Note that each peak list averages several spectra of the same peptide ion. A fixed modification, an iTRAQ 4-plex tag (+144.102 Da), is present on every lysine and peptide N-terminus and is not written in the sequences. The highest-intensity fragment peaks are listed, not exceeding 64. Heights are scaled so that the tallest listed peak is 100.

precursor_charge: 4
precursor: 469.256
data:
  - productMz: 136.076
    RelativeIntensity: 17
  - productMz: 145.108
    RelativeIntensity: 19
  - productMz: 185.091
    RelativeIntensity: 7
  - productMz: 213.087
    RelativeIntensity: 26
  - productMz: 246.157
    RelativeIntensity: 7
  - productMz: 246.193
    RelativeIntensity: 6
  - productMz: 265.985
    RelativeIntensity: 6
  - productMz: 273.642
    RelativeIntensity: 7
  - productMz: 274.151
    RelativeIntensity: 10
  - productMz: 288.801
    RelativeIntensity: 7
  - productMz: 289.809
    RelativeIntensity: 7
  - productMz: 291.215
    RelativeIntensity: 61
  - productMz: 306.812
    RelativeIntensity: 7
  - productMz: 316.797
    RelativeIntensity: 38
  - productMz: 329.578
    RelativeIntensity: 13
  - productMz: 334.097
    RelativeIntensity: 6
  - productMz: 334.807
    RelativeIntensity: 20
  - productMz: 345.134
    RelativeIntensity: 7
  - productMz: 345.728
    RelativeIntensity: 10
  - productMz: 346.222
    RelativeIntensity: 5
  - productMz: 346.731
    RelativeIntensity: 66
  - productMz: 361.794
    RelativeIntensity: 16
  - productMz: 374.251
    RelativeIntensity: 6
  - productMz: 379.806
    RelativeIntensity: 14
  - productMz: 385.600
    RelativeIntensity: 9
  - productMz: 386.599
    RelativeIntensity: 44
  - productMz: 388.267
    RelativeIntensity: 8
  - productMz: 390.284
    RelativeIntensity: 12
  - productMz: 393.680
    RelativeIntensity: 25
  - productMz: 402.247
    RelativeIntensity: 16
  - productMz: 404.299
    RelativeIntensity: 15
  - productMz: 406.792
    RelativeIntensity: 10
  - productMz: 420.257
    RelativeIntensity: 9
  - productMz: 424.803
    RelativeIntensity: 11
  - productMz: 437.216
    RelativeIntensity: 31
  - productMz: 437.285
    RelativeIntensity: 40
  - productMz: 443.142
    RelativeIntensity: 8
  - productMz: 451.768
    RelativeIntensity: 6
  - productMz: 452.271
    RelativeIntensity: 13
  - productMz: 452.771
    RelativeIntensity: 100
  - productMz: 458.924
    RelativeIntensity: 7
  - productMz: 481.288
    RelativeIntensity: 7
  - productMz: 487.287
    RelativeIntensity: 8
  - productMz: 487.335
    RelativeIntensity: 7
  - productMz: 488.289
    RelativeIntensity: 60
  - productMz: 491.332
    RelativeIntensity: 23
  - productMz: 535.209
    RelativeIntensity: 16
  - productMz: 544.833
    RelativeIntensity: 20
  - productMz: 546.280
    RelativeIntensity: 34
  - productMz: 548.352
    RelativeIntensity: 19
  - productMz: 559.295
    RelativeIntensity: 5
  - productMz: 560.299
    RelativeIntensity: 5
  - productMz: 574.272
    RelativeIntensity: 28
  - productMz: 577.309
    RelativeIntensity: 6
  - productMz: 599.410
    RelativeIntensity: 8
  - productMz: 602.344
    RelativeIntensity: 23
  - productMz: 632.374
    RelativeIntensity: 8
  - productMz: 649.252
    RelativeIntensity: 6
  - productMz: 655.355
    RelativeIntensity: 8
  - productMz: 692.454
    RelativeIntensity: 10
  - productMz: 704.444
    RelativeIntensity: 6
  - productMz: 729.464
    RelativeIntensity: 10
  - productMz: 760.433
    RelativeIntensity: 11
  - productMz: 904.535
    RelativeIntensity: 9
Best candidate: EYHPDIAPDKEK
Confidence: 0.99
PTMs: only the fixed ones
Matched intensity: 53%
Bonds covered: 10 of 11
Residues the ladder does not order: P8-D9
Peak identities:
452.771 → y5^2+
346.731 → y3^2+
291.215 → y1
488.289 → y6^2+
546.280 → a3
437.216 → b2
574.272 → b3
213.087 → internal PD
393.680 → b5^2+
602.344 → y8^2+
544.833 → y7^2+
145.108 → cleaved tag
136.076 → imm. Y
402.247 → y2-H2O
692.454 → y3
274.151 → b1
420.257 → y2
904.535 → y5
246.157 → a1
185.091 → internal PD-CO

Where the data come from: Sample origin: Plasmodium falciparum. The technique used to fragment the peptides was HCD.